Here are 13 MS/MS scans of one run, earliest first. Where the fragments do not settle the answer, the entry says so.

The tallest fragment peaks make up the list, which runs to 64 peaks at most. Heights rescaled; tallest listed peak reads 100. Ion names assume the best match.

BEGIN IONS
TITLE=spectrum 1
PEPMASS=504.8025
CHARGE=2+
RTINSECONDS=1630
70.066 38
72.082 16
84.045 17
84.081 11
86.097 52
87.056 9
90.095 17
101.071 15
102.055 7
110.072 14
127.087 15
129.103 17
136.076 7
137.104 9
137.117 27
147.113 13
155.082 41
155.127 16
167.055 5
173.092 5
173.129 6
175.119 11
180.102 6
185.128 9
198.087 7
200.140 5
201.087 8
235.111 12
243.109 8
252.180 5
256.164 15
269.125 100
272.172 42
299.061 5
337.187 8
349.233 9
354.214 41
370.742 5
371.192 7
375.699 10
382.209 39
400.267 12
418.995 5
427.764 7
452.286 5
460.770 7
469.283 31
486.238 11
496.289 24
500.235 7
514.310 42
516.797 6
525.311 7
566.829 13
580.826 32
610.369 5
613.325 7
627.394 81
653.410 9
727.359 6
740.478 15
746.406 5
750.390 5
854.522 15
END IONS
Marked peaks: y1 +R at 175.119 | y2 +P at 272.172 | y3 +K at 400.267 | y4 +N at 514.310 | y5 +L at 627.394 | y6 +I at 740.478 | y6(2+) at 370.742 | y7 +N at 854.522 | y7(2+) at 427.764 | b2 +(+26)-AG at 155.082 | b3 +N at 269.125 | b4 +I at 382.209 | y5-17 at 610.369 | a2 at 127.087 | a4 at 354.214 | precursor-17(2+) at 496.289 | immonium P at 70.066 | immonium K-17 at 84.081 | immonium L/I at 86.097 | immonium N at 87.056
Candidate: (+26)-AGNILNKPR, favoured, 70%

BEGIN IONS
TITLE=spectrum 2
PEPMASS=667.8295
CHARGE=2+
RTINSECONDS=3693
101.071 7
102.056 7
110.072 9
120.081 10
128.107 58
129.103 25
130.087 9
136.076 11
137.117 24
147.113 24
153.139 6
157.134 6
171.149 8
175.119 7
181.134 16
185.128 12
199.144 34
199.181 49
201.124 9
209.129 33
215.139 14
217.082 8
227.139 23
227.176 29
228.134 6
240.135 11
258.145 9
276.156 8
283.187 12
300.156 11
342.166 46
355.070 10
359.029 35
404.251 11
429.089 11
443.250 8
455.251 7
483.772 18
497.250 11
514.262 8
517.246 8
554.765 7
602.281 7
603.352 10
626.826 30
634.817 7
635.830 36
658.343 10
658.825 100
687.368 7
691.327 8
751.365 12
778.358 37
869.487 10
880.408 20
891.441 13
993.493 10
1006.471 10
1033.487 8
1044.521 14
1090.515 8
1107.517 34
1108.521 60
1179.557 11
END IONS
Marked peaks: y1 +K at 147.113 | y2 +E at 276.156 | y3 +K at 404.251 | y6 +M(ox)AE at 751.365 | y7 +E at 880.408 | y8 +L at 993.493 | y8(2+) at 497.250 | y9 +D at 1108.521 | y9(2+) at 554.765 | y10 +A at 1179.557 | b2 +(ac)-IA at 227.139 | b3 +D at 342.166 | b4 +L at 455.251 | y1-18 at 129.103 | y1-17 at 130.087 | y2-18 at 258.145 | y6-64 at 687.368 | y9-64 at 1044.521 | y9-18 at 1090.515 | b2-18 at 209.129 | a1 at 128.107 | a2 at 199.144 | precursor-64(2+) at 635.830 | precursor-18(2+) at 658.825 | int ADL at 300.156 | immonium E at 102.056
Candidate: (ac)-IADLEM(ox)AEKEK, favoured, 70%

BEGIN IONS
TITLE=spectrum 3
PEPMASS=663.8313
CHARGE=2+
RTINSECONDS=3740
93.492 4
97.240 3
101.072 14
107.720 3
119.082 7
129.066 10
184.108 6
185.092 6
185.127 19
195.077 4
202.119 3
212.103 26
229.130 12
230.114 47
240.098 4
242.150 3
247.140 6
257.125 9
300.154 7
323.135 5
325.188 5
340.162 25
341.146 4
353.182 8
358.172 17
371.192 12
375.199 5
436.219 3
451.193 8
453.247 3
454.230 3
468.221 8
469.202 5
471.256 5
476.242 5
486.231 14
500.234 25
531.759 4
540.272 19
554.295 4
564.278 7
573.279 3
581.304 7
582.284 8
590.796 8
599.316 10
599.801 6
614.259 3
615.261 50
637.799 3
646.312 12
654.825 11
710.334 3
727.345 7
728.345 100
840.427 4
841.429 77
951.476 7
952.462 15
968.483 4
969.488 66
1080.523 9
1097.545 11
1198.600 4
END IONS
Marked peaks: y1 +R(+10) at 185.127 | y2 +D at 300.154 | y3 +A at 371.192 | y4 +E at 500.234 | y5 +D at 615.261 | y6 +L at 728.345 | y7 +I at 841.429 | y8 +Q at 969.488 | y9 +Q at 1097.545 | y10 +T at 1198.600 | y10(2+) at 599.801 | b2 +GA at 129.066 | b3 +T at 230.114 | b4 +Q at 358.172 | b5 +Q at 486.231 | b6 +I at 599.316 | y3-18 at 353.182 | y6-18 at 710.334 | y8-18 at 951.476 | y8-17 at 952.462 | y8-18(2+) at 476.242 | y9-17 at 1080.523 | y9-18(2+) at 540.272 | y10-18(2+) at 590.796 | b3-18 at 212.103 | b4-18 at 340.162 | b4-17 at 341.146 | b5-18 at 468.221 | b5-17 at 469.202 | b6-18 at 581.304 | b6-17 at 582.284 | a2 at 101.072 | a3 at 202.119 | precursor-18(2+) at 654.825 | int QQ-28 at 229.130 | int QI at 242.150 | int QQ at 257.125 | int TQQI at 471.256
Candidate: GATQQILDEADR(+10), secure, 99%
Error: +2.2 ppm

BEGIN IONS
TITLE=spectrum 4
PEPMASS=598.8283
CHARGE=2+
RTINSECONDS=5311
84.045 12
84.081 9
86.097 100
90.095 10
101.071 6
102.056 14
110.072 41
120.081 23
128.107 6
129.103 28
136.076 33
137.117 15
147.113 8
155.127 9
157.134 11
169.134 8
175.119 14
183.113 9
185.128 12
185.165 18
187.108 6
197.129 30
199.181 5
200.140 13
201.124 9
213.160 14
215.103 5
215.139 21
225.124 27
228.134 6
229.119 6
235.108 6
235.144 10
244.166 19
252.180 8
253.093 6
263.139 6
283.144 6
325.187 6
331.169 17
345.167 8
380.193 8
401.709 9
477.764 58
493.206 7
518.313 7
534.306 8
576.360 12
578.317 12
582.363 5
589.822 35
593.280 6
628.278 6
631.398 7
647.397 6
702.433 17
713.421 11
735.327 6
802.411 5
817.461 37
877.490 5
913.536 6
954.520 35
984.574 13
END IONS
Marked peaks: y1 +R at 175.119 | y4 +MIV at 518.313 | y5 +I at 631.398 | y6 +A at 702.433 | y7 +D at 817.461 | y8 +H at 954.520 | y8(2+) at 477.764 | y9(2+) +L at 534.306 | b3 +(ac)-SLH at 380.193 | b2-18 at 225.124 | b6-18(2+) at 331.169 | a1 at 102.056 | a2 at 215.139 | precursor-18(2+) at 589.822 | int AI-28 at 157.134 | int AI at 185.128 | int IV-28 at 185.165 | int IV at 213.160 | int HD at 253.093 | immonium L/I at 86.097 | immonium H at 110.072
Candidate: (ac)-SLHDAIMIVR, probable, 85%
Error: +3.1 ppm

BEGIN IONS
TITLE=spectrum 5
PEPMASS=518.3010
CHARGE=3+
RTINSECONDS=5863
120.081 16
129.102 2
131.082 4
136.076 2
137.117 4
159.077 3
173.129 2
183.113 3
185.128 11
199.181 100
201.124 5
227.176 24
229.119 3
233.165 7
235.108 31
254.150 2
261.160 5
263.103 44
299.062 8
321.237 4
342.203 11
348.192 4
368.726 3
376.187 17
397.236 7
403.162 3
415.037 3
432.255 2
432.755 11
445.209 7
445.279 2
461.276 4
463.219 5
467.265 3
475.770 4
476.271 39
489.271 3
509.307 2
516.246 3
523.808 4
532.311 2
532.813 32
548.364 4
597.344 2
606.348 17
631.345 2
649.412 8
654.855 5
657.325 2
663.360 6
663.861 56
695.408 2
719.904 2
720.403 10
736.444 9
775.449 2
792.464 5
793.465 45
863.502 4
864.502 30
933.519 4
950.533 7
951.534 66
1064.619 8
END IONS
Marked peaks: y1 +R(+10) at 185.128 | y2 +K(+8) at 321.237 | y4 +NL at 548.364 | y5 +T at 649.412 | y6 +S at 736.444 | y6(2+) at 368.726 | y7 +G at 793.465 | y7(2+) at 397.236 | y8 +A at 864.502 | y8(2+) at 432.755 | y9 +S at 951.534 | y9(2+) at 476.271 | y10 +L at 1064.619 | y10(2+) at 532.813 | y11(2+) +F at 606.348 | y12(2+) +D at 663.861 | y13(2+) +I at 720.403 | b2 +LI at 227.176 | b3 +D at 342.203 | b4 +F at 489.271 | y7-18 at 775.449 | y9-18 at 933.519 | y9-18(2+) at 467.265 | y10-18(2+) at 523.808 | y11-18(2+) at 597.344 | y12-18(2+) at 654.855 | a2 at 199.181 | a4 at 461.276 | int SA-28 at 131.082 | int SA at 159.077 | int LS-28 at 173.129 | int LS-18 at 183.113 | int LS at 201.124 | int ID at 229.119 | int FL-28 at 233.165 | int DF-28 at 235.108 | int FL at 261.160 | int DF at 263.103 | int FLS at 348.192 | int IDF at 376.187 | int DFLS at 463.219 | immonium F at 120.081
Candidate: LIDFLSAGSTNLK(+8)R(+10), secure, 99%
Error: +4.6 ppm

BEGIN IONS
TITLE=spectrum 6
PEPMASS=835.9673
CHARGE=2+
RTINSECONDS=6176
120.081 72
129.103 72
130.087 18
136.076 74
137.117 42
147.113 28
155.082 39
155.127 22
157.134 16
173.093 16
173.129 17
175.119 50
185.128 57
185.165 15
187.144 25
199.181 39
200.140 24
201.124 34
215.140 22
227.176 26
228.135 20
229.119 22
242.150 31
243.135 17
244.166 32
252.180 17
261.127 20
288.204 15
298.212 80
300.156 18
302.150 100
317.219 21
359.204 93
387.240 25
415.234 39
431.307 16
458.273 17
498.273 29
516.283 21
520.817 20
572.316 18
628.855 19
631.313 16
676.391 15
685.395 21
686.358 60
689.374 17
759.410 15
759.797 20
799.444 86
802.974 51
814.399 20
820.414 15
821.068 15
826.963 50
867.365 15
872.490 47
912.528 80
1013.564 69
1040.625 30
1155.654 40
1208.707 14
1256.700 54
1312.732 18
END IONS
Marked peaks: y1 +R at 175.119 | y3 +PS at 359.204 | y4 +V at 458.273 | y5 +N at 572.316 | y6 +N at 686.358 | y7 +I at 799.444 | y8 +I at 912.528 | y9 +K at 1040.625 | y9(2+) at 520.817 | y10 +D at 1155.654 | y11 +T at 1256.700 | y11(2+) at 628.855 | y12(2+) +L at 685.395 | b2 +(+26)-AG at 155.082 | b3 +F at 302.150 | b4 +L at 415.234 | b5 +T at 516.283 | b6 +D at 631.313 | b7 +K at 759.410 | b8 +I at 872.490 | b12 at 1312.732 | y12-18(2+) at 676.391 | b5-18 at 498.273 | a4 at 387.240 | precursor-18(2+) at 826.963 | int LT-28 at 187.144 | int II-28 at 199.181 | int IN-28 at 200.140 | int LT at 215.140 | int II at 227.176 | int IN at 228.135 | immonium F at 120.081
Candidate: (+26)-AGFLTDKIINNVPSR, probable, 90%
Error: +2.9 ppm

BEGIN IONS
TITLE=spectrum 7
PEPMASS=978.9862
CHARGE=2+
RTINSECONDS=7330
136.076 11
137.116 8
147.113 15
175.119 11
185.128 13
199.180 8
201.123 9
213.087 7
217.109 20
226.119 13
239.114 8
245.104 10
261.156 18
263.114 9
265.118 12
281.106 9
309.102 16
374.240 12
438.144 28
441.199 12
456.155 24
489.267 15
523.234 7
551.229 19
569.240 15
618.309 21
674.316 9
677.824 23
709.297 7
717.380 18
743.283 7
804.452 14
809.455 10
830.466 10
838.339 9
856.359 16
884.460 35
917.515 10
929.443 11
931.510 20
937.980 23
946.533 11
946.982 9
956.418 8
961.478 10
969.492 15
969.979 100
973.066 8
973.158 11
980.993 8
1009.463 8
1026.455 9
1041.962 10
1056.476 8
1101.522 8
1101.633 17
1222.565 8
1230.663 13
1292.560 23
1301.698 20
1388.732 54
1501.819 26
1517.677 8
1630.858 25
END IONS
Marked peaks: y1 +K at 147.113 | y2 +N at 261.156 | y3 +I at 374.240 | y4 +D at 489.267 | y5 +E at 618.309 | y6 +V at 717.380 | y7 +L at 830.466 | y8 +T at 931.510 | y10 +GI at 1101.633 | y11 +E at 1230.663 | y12 +A at 1301.698 | y13 +S at 1388.732 | y14 +I at 1501.819 | y15 +E at 1630.858 | y16(2+) +H at 884.460 | b3 +(ac)-M(ox)HE at 456.155 | b4 +I at 569.240 | b7 +SAE at 856.359 | b9 +GI at 1026.455 | b2-64 at 263.114 | b2-18 at 309.102 | b3-18 at 438.144 | b4-18 at 551.229 | b6-18 at 709.297 | b7-18 at 838.339 | b11-18 at 1222.565 | precursor-64(2+) at 946.982 | precursor-18(2+) at 969.979 | int IS at 201.123
Candidate: (ac)-M(ox)HEISAEGITLVEDINK, probable, 90%
Error: +3.5 ppm

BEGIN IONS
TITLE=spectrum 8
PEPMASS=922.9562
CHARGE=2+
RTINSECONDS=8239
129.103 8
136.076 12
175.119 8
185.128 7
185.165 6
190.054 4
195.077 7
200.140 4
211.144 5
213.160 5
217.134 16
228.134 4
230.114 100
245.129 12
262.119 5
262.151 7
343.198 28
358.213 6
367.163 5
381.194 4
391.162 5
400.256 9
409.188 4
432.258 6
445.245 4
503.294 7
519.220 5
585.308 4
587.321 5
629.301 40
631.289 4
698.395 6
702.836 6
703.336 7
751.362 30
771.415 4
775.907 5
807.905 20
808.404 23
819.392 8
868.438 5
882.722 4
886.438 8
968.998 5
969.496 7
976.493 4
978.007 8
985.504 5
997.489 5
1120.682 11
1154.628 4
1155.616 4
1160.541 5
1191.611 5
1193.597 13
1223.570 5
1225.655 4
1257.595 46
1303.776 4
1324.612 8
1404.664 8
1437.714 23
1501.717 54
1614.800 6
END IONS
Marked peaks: y1 +R at 175.119 | y2 +S at 262.151 | y4 +GI at 432.258 | y5 +A at 503.294 | y8 +M(ox)FA at 868.438 | y10 +YE at 1160.541 | y11 +P at 1257.595 | y11(2+) at 629.301 | y12 +F at 1404.664 | y12(2+) at 702.836 | y13 +P at 1501.717 | y13(2+) at 751.362 | y14 +L at 1614.800 | y14(2+) at 807.905 | b2 +TQ at 230.114 | b3 +L at 343.198 | b5 +PF at 587.321 | y3-17 at 358.213 | y11-64 at 1193.597 | y13-64 at 1437.714 | y14-64(2+) at 775.907 | int LP at 211.144 | int PF-28 at 217.134 | int PF at 245.129 | immonium Y at 136.076 | y12(2+) M+1 at 703.336 | y14(2+) M+1 at 808.404
Candidate: TQLPFPYEM(ox)FAAGISR isolated at M+1, secure, 99%

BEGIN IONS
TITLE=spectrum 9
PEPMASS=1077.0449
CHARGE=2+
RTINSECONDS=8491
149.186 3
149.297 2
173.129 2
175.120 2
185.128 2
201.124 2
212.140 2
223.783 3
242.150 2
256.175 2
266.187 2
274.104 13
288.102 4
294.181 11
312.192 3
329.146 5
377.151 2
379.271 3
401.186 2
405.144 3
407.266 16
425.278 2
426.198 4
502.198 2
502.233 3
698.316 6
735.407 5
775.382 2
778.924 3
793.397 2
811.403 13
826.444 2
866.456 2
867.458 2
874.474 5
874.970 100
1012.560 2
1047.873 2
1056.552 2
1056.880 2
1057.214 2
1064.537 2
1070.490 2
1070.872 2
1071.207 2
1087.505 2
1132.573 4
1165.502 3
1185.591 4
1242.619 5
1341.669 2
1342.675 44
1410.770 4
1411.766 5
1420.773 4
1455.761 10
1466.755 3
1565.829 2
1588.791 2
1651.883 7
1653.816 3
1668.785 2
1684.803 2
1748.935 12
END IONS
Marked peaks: y2 +TK(+8) at 256.175 | y12 at 1342.675 | y13 +I at 1455.761 | y15 +PV at 1651.883 | y15(2+) at 826.444 | y16 +P at 1748.935 | y16(2+) at 874.970 | b3 +SEG at 274.104 | b4 +M at 405.144 | b5 +P at 502.198 | b7 +PV at 698.316 | b8 +I at 811.403 | b16 at 1684.803 | y16-17(2+) at 866.456 | b8-18 at 793.397 | a4 at 377.151 | int SL-28 at 173.129 | int LA at 185.128 | int SL at 201.124 | int PPV at 294.181 | int PPVI at 407.266
Candidate: SEGMPPVIPNFDESLANVTK(+8), probable, 90%
Error: +7.0 ppm

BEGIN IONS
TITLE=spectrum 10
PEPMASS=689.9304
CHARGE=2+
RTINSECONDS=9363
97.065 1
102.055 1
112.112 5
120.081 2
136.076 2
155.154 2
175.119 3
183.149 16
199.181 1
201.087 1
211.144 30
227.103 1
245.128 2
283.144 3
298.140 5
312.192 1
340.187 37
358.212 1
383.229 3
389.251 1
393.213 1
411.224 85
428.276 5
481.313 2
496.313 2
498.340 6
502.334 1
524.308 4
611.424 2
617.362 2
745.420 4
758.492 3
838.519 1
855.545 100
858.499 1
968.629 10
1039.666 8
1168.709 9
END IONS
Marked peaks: y1 +R at 175.119 | y4 +PLL at 498.340 | y5 +L at 611.424 | y6 +F at 758.492 | y7 +P at 855.545 | y7(2+) at 428.276 | y8 +L at 968.629 | y9 +A at 1039.666 | y10 +E at 1168.709 | b2 +(+26)-IA at 211.144 | b3 +E at 340.187 | b4 +A at 411.224 | b5 +L at 524.308 | y4-17 at 481.313 | y7-17 at 838.519 | b4-18 at 393.213 | a1 at 112.112 | a2 at 183.149 | a3 at 312.192 | a4 at 383.229 | a5 at 496.313 | int AE at 201.087 | int PF at 245.128 | int LPF at 358.212 | immonium E at 102.055 | immonium F at 120.081
Candidate: (+26)-IAEALPFLPLLR, probable, 90%
Error: +5.7 ppm

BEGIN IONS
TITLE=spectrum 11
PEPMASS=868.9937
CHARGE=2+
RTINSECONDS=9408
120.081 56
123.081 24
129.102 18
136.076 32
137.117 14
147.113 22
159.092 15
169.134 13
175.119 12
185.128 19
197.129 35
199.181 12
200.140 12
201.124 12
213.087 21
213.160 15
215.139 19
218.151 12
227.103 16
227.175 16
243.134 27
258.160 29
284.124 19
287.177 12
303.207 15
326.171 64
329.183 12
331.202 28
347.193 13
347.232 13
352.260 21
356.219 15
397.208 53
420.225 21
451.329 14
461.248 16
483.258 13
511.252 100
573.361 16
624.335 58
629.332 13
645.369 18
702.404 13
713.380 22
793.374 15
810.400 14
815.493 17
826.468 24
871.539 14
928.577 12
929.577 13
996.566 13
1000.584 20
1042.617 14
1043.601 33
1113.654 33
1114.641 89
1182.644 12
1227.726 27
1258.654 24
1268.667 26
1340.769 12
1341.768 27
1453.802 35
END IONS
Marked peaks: y1 +K at 147.113 | y2 +A at 218.151 | y3 +E at 347.193 | y5 +LL at 573.361 | y9 at 1042.617 | y10 +A at 1113.654 | y12 +NI at 1340.769 | b2 +(+26)-LG at 197.129 | b3 +E at 326.171 | b4 +A at 397.208 | b5 +N at 511.252 | b6 +I at 624.335 | b8 +AD at 810.400 | y1-18 at 129.102 | y2-18 at 200.140 | y2-17 at 201.124 | y3-18 at 329.183 | b8-17 at 793.374 | a2 at 169.134 | a5 at 483.258 | int LLE at 356.219
Candidate: (+26)-LGEANIADIIQLLEAK, probable, 90%
Error: +0.5 ppm

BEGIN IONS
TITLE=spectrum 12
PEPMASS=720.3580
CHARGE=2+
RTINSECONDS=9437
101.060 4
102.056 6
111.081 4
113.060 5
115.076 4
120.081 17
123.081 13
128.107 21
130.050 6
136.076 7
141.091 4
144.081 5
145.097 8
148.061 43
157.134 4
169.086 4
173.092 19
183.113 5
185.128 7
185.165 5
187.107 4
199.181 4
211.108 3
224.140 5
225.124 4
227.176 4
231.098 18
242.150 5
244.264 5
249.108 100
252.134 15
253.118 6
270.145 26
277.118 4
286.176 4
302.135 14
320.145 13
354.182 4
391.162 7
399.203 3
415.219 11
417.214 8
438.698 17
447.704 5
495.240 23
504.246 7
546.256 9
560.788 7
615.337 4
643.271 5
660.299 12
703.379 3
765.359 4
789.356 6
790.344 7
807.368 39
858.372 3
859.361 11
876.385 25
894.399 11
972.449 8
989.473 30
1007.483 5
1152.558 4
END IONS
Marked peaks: y1 +E at 148.061 | y2 +T at 249.108 | y3 +A at 320.145 | b2 +(ac)-LN at 270.145 | b3 +F at 417.214 | b4 +E at 546.256 | b5 +N at 660.299 | b6 +F at 807.368 | b7 +S at 894.399 | b8 +L at 1007.483 | y1-18 at 130.050 | y2-18 at 231.098 | y3-18 at 302.135 | y4-18 at 415.219 | y6-18 at 615.337 | y10-18 at 1152.558 | b2-18 at 252.134 | b2-17 at 253.118 | b3-18 at 399.203 | b5-17 at 643.271 | b6-18 at 789.356 | b6-17 at 790.344 | b7-18 at 876.385 | b8-18 at 989.473 | a1 at 128.107 | a2 at 242.150 | int AT-28 at 145.097 | int LA-28 at 157.134 | int AT at 173.092 | int LA at 185.128 | int LL-28 at 199.181 | int LL at 227.176 | int FE at 277.118 | int LAT at 286.176 | int NFE at 391.162 | immonium E at 102.056 | immonium F at 120.081
Candidate: (ac)-LNFENFSLLATE, uncertain, 50%

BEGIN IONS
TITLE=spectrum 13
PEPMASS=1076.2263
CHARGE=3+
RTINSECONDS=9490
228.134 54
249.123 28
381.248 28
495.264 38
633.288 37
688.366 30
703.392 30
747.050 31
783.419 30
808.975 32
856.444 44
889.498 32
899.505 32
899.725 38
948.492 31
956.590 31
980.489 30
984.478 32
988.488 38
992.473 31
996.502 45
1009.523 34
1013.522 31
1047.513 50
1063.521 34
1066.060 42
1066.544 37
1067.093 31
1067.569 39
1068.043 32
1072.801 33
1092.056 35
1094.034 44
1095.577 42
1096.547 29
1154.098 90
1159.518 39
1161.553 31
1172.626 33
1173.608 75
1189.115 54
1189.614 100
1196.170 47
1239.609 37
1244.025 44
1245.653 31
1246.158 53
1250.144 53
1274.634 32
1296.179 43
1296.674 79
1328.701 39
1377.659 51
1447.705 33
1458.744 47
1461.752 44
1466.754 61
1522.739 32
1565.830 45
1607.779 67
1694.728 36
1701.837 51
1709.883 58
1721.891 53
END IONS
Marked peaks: y9 at 996.502 | y10 +V at 1095.577 | y14 at 1607.779 | y19(2+) at 1047.513 | y22(2+) +ALV at 1189.115 | y23(2+) +L at 1245.653 | y24(2+) +T at 1296.179 | b5 at 633.288 | b9-18 at 1013.522 | a2 at 249.123 | y22(2+) M+1 at 1189.614 | y23(2+) M+1 at 1246.158 | y24(2+) M+1 at 1296.674
Candidate: EFENLTLALVSSQAIGC(nem)NIVNIDAHDLAK isolated at M+3, probable, 90%

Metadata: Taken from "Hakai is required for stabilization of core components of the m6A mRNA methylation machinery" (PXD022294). Sample origin: Drosophila melanogaster. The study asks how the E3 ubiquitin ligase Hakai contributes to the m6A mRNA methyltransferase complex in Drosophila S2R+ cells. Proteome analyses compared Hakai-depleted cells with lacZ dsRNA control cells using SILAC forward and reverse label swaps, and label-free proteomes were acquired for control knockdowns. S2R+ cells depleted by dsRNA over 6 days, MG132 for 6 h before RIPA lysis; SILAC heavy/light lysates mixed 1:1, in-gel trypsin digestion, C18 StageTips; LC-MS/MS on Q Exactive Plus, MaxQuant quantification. Sample conditions: strain: S2R+; material: cells; silac mix: Hakai knockdown (heavy) vs lacZ control knockdown (light), forward. The proteins were cleaved with trypsin. Spectra from Q Exactive Plus, fragmentation method HCD.